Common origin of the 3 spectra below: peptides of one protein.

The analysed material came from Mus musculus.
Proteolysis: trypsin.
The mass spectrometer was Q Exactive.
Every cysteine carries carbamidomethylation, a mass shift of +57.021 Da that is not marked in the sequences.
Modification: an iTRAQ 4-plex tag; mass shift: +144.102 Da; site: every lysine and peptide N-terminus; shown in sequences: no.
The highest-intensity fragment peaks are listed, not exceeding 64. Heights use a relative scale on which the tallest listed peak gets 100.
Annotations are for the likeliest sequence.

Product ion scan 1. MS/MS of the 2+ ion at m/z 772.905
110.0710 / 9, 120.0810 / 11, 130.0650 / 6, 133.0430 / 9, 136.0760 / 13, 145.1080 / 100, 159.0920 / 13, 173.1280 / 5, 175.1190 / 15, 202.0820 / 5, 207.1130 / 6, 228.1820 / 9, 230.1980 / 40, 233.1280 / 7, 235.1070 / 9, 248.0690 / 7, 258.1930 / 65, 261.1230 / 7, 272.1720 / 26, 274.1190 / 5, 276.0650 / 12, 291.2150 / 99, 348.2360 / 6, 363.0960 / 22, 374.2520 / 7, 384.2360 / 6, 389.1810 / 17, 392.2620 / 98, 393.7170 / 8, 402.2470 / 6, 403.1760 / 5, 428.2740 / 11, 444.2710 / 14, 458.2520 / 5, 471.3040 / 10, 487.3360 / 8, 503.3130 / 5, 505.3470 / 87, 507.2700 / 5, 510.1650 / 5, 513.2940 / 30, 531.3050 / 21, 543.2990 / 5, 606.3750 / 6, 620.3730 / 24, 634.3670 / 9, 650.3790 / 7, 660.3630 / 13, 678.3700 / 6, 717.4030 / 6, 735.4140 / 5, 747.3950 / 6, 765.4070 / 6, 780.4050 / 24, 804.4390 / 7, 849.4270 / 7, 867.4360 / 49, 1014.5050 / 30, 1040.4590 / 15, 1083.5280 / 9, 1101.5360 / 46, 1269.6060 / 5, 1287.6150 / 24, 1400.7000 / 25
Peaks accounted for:
mz,ion
120.0810,imm F
133.0430,imm C(cam)
145.1080,whole tag
159.0920,imm W
207.1130,int SF-CO
230.1980,a1
235.1070,int SF
248.0690,int SC
258.1930,b1
274.1190,int WS
276.0650,int CD
291.2150,y1
363.0960,int SCD
374.2520,y2-H2O
392.2620,y2
444.2710,b2
487.3360,y3-H2O
503.3130,a3
505.3470,y3
510.1650,int FSCD
513.2940,b3-H2O
531.3050,b3
620.3730,y4
650.3790,a4
660.3630,b4-H2O
678.3700,b4
747.3950,b5-H2O
765.4070,b5
780.4050,y5
849.4270,y6-H2O
867.4360,y6
1014.5050,y7
1040.4590,b7
1083.5280,y8-H2O
1101.5360,y8
1269.6060,y9-H2O
1287.6150,y9
Peptide: LWSFSCDLTK (0.99)

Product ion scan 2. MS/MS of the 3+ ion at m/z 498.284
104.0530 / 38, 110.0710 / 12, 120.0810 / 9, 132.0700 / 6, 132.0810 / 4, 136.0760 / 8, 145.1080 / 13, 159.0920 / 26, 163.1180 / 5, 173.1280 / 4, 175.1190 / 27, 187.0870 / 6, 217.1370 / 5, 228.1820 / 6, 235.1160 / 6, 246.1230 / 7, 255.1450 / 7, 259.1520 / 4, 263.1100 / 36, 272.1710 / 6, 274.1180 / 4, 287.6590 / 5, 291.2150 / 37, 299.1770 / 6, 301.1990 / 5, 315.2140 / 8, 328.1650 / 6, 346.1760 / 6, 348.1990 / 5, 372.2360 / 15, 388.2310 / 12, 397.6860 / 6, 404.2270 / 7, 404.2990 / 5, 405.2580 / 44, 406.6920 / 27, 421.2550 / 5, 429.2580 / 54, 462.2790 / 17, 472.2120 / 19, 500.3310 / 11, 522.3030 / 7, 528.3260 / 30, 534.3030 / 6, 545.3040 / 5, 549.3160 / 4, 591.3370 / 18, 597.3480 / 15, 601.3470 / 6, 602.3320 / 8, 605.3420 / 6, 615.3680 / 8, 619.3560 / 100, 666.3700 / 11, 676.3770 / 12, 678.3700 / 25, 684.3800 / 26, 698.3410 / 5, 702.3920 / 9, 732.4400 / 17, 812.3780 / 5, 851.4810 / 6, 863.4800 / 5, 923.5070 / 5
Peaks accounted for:
mz,ion
145.1080,whole tag
159.0920,imm W
287.6590,y3-NH3^2
291.2150,y1
315.2140,b2
388.2310,y2-NH3
405.2580,y2
429.2580,b3
500.3310,a4
528.3260,b4
591.3370,y3
597.3480,b5-H2O
678.3700,y4
684.3800,b6-H2O
702.3920,b6
Peptide: GLNVSSLSWNK (0.99)

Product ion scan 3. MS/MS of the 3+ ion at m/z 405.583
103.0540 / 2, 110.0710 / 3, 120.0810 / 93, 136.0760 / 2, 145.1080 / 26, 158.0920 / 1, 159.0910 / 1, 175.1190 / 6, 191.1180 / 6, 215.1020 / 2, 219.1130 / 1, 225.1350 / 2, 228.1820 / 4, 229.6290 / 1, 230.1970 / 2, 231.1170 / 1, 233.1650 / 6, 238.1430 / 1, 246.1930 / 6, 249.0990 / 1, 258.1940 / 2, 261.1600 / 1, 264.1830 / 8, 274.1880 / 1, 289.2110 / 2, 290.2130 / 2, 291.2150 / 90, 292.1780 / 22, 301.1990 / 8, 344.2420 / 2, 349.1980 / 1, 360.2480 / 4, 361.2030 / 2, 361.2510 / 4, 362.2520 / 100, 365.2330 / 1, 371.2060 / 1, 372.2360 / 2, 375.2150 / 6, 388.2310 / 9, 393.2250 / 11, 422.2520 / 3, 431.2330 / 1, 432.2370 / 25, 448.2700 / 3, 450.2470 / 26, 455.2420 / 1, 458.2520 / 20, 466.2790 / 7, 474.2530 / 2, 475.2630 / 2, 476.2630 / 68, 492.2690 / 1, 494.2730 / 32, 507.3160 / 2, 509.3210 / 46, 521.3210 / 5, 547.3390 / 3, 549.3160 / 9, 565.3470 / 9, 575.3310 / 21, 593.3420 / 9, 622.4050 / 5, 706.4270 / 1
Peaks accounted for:
mz,ion
120.0810,imm F
145.1080,whole tag
191.1180,int FA-CO
219.1130,int FA
233.1650,int LF-CO
261.1600,int LF
264.1830,a1
274.1880,y1-NH3
291.2150,y1
292.1780,b1
344.2420,y2-H2O
362.2520,y2
365.2330,a2
375.2150,b2-H2O
393.2250,b2
466.2790,a3
476.2630,b3-H2O
494.2730,b3
509.3210,y3
565.3470,a4
575.3310,b4-H2O
593.3420,b4
622.4050,y4
706.4270,b5
Peptide: FTTVLFAK (0.99)

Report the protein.
Dynein axonemal intermediate chain 4 (Dnai4, E9PYY5).

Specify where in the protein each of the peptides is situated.
LWSFSCDLTK (434-443), GLNVSSLSWNK (444-454), FTTVLFAK (754-761).

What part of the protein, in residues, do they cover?
4% (29 of 807 residues).